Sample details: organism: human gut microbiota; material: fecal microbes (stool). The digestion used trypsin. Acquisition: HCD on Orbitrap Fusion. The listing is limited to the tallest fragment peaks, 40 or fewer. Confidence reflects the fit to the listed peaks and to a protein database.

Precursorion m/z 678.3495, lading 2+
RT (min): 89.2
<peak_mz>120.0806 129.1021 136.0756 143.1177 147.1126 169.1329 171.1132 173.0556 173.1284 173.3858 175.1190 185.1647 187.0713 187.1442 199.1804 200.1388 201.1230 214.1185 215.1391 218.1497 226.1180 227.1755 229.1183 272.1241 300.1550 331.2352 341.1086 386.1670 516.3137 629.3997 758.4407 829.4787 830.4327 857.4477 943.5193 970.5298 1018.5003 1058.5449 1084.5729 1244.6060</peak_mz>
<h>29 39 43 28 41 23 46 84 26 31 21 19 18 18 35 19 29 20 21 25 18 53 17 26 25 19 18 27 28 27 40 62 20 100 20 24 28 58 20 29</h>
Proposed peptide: [Carbamyl]-EVNLGSLAHSTGK (0.40)
Labelled peaks:
129.1021: y1-H2O+
147.1126: y1+
173.0556: b1+
272.1241: b2+
386.1670: b3+
857.4477: y9+
970.5298: y10+
1084.5729: y11+